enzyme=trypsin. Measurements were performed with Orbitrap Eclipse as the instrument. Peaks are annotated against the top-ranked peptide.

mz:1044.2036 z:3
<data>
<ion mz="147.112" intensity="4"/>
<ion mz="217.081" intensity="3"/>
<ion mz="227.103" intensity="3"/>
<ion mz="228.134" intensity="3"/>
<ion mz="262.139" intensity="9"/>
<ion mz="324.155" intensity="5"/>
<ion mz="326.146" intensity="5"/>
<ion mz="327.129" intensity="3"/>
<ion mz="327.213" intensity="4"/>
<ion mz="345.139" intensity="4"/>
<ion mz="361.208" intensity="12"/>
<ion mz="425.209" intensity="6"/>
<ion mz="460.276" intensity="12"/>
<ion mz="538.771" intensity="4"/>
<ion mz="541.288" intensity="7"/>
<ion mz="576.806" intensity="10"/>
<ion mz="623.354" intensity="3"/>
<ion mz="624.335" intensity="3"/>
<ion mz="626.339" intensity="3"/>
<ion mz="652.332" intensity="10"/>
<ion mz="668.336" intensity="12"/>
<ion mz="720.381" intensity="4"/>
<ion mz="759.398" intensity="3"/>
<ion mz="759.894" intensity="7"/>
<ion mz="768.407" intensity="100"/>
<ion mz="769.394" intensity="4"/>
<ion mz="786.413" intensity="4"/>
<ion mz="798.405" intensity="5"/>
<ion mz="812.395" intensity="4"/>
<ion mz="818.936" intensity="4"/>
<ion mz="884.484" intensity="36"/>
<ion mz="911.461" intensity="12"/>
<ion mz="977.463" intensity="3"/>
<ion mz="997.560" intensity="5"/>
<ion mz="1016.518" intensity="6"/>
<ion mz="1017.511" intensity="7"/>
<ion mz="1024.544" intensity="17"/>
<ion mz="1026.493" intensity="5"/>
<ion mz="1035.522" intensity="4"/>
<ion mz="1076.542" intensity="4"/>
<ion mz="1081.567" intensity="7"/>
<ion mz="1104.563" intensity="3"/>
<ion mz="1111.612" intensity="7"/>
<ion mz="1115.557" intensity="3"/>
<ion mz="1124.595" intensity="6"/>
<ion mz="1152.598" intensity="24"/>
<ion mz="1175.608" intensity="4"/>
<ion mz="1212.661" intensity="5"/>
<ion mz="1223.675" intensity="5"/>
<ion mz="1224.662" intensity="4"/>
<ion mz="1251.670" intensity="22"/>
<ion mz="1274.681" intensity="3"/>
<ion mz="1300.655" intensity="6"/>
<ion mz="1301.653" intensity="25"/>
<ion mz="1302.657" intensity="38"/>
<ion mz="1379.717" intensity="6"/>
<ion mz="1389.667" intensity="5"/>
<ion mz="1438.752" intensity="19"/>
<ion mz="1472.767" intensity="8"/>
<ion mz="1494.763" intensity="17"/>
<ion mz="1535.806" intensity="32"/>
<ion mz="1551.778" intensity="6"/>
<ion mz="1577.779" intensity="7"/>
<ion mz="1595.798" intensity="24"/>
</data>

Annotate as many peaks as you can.
ion	m/z
y1	147.112
DT internal	217.081
PE internal	227.103
VQ internal	228.134
y2	262.139
PPE internal	324.155
PNN internal	326.146
QDT-H2O internal	327.129
b3	327.213
QDT internal	345.139
y3	361.208
y4	460.276
b11++	541.288
b12++	576.806
PNNVVV internal	623.354
b13++	626.339
PPETNL internal	652.332
b6	668.336
y14-H2O++	759.398
y14-NH3++	759.894
y14++	768.407
b16++	798.405
b8	812.395
y15++	818.936
y8	884.484
b9	911.461
y9	997.560
y19-H2O++	1016.518
b10	1024.544
b11	1081.567
y10	1111.612
b22-NH3++	1115.557
b12	1152.598
y11	1212.661
a13	1223.675
b13	1251.670
b14	1379.717
y13	1438.752
b15	1494.763
y14	1535.806
b16-H2O	1577.779
b16	1595.798

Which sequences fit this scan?
VARPEDGSVLGAVQDTPPETNLPNNVVVDK (99%)

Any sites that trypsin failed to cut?
No.

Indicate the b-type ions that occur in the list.
b3, b6, b8, b9, b10, b11, b12, b13, b14, b15 and b16.